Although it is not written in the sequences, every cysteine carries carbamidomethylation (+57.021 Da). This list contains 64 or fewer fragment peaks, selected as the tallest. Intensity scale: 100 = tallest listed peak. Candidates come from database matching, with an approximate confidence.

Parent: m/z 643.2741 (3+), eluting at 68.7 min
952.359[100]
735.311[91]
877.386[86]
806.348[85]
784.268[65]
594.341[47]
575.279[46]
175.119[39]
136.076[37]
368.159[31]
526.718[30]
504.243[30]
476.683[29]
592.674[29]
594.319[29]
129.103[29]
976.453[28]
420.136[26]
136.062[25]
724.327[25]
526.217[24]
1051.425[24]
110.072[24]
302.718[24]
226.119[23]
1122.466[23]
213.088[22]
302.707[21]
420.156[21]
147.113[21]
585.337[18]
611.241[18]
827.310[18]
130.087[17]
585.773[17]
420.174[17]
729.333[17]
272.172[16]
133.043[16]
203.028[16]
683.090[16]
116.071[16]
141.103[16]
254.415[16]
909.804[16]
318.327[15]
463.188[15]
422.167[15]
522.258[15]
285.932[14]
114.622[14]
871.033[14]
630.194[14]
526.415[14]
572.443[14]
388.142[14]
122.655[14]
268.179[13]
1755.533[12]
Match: [Acetyl]-GEHPS[Phospho]PGPAVAACAEAER [secure]
Modified residues: acetylation on the N-terminus and phosphorylation on S5
Elemental formula: C76H119N24O31PS
Calculated monoisotopic mass: 1926.7931 Da
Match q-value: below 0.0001
Residues whose order the peaks leave open: G1-S5, P6-G7, P8-A9, E15-E17
Ion assignments: 110.072 is imm H, 133.043 is imm C(cam), 175.119 is y(1), 226.119 is internal-GPA, 368.159 is y(6) 2+, 476.683 is b(9) 2+, 504.243 is y(4), 526.217 is b(10) 2+, 526.718 is b(10) 2+ iso1, 575.279 is y(5), 630.194 is b(5), 735.311 is y(6), 784.268 is b(7), 806.348 is y(7), 877.386 is y(8), 952.359 is b(9), 976.453 is y(9), 1051.425 is b(10), 1122.466 is b(11)

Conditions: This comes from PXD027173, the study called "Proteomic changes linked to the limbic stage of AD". Source species: Homo sapiens. Experimental condition: material: brain tissue, perirhinal cortex; clinical group: Alzheimer's disease (Braak stage III-IV); extract: Fe(III)-IMAC phosphopeptide enrichment. Protease: trypsin. Instrument: Q Exactive HF (fragmentation by HCD).